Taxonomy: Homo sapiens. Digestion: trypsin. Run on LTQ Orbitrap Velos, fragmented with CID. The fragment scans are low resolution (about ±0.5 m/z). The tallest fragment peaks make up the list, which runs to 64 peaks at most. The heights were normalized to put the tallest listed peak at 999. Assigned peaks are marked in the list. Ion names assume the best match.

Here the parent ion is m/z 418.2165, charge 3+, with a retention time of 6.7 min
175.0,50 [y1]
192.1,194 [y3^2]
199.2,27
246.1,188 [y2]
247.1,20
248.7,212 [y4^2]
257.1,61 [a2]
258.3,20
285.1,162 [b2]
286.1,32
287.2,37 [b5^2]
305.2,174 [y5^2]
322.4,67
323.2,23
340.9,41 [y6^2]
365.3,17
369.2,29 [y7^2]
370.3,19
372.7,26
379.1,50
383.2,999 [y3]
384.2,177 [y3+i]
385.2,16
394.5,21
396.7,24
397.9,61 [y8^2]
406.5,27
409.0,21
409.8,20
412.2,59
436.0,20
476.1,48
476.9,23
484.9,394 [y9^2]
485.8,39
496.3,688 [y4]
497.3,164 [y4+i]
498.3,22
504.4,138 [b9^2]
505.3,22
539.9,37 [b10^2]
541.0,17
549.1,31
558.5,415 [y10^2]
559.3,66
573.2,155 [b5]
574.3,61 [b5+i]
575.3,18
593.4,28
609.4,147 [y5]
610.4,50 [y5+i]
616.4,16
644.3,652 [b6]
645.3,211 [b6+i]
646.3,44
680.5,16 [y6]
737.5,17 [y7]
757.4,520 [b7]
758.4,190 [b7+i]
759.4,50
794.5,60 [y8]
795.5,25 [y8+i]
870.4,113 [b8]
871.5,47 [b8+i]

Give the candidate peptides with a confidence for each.
  HFC[+71.0371]GGALIHAR, probability 90%

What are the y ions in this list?
y1, y2, y3, y4, y5, y6, y7, y8, y9 and y10.